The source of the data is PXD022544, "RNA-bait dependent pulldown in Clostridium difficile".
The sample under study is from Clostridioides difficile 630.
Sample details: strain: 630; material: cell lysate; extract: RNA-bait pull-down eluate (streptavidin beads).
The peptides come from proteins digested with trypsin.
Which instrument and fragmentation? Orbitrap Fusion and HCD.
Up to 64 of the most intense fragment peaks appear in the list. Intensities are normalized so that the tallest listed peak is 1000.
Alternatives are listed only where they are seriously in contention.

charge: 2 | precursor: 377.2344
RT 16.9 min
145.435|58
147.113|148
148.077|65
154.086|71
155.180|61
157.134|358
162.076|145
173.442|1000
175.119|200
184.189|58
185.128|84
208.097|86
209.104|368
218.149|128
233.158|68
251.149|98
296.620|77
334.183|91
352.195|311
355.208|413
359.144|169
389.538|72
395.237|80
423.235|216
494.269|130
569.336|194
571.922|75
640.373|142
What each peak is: y1 +K = 147.11; y2 +A = 218.15; y3 +H = 355.21; y5 +TL = 569.34; y6 +A = 640.37; b2 +LA = 185.13; a2 = 157.13; internal-TLH = 352.20; internal-ATLH = 423.24
Likeliest peptide: LATLHAK
Conf.: high
Precursor mass error: -0.3 ppm; Intensity explained: 40%; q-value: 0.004; From protein: Proline racemase (CD630_32370, Q17ZY4); Protein positions: 263-269; Observed mass: 752.454 Da